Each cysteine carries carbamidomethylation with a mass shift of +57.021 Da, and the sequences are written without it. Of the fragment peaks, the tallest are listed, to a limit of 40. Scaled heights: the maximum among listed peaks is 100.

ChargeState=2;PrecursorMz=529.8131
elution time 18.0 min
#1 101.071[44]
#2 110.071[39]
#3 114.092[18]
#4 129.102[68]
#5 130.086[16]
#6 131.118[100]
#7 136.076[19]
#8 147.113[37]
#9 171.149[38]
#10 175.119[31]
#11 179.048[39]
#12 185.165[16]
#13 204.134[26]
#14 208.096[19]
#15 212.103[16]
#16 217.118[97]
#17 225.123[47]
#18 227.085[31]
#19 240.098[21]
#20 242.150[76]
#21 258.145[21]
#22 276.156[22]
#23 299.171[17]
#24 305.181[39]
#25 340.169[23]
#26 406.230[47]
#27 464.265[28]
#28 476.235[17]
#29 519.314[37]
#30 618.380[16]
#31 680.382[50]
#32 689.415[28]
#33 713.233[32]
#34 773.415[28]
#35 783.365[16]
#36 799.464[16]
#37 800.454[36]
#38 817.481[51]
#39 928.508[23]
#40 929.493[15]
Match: LQQAVLTTGK (almost certain)
Modifications: none
Monoisotopic mass: 1057.6132 Da
Matched intensity: 48%
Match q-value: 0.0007
Residues whose order the peaks leave open: L1-Q2
What each peak is:
#1 101.071[44] = immonium Q
#2 110.071[39] = none
#3 114.092[18] = none
#4 129.102[68] = y1-18
#5 130.086[16] = y1-17
#6 131.118[100] = none
#7 136.076[19] = none
#8 147.113[37] = y1
#9 171.149[38] = none
#10 175.119[31] = none
#11 179.048[39] = none
#12 185.165[16] = none
#13 204.134[26] = y2
#14 208.096[19] = none
#15 212.103[16] = none
#16 217.118[97] = none
#17 225.123[47] = b2-17
#18 227.085[31] = none
#19 240.098[21] = none
#20 242.150[76] = b2
#21 258.145[21] = none
#22 276.156[22] = none
#23 299.171[17] = internal QAV
#24 305.181[39] = y3
#25 340.169[23] = none
#26 406.230[47] = y4
#27 464.265[28] = y9-18^2
#28 476.235[17] = none
#29 519.314[37] = y5
#30 618.380[16] = y6
#31 680.382[50] = none
#32 689.415[28] = y7
#33 713.233[32] = none
#34 773.415[28] = none
#35 783.365[16] = none
#36 799.464[16] = y8-18
#37 800.454[36] = y8-17
#38 817.481[51] = y8
#39 928.508[23] = y9-17
#40 929.493[15] = none

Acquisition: Protease for the digest: trypsin. The spectra come from Q Exactive HF, and fragmentation was by HCD.